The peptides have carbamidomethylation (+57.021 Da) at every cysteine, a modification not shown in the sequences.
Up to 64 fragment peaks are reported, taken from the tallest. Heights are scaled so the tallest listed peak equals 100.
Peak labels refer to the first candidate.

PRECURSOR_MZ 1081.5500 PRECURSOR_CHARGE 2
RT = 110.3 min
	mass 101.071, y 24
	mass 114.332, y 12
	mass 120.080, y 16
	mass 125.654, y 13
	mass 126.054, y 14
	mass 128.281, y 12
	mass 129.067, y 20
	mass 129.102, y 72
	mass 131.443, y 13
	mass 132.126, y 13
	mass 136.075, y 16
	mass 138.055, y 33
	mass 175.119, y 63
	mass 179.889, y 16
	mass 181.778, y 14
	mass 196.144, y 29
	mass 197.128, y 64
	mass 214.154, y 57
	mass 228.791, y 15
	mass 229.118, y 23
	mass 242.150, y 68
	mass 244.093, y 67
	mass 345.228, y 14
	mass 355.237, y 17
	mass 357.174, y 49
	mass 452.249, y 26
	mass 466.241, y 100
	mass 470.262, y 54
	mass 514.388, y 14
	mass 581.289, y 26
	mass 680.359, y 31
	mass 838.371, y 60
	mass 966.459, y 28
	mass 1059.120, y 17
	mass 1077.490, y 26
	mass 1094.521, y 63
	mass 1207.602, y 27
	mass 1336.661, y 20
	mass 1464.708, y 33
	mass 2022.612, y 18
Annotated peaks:
  101.071 a(1)+
  136.075 Y immonium
  175.119 y(1)+
  214.154 a(2)+
  229.118 internal LD
  242.150 b(2)+
  244.093 internal DQ
  355.237 b(3)+
  357.174 internal LDQ
  452.249 b(4)-H2O+
  466.241 y(3)+
  470.262 b(4)+
  581.289 b(5)-NH3+
  680.359 b(6)-NH3+
  838.371 y(6)+
  966.459 y(7)+
  1077.490 y(8)-NH3+
  1094.521 y(8)+
  1207.602 y(9)+
  1464.708 y(11)+
Top hit: QLLDQVEQIQKEQDYQR picked at isotope +1
Estimated probability: 0.90
Modified residues: none
Monoisotopic mass: 2160.0811 Da
Matched intensity: 66%
Cleavages seen: 10 of 16
Observed mass: 2161.085 Da (M+1 peak)
Order not shown by the fragments: Q1-L2, Q5-V6, E7-Q8, E12-D14, Y15-Q16

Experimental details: Derived from Homo sapiens. Conditions of this sample: strain: HUVEC (primary human umbilical vein endothelial cells); material: endothelial cells; treatment: interleukin 1-beta; extract: cytoplasmic fraction; method: Q Exactive, data-dependent acquisition, label-free. Digest: trypsin. Ions fragmented via HCD.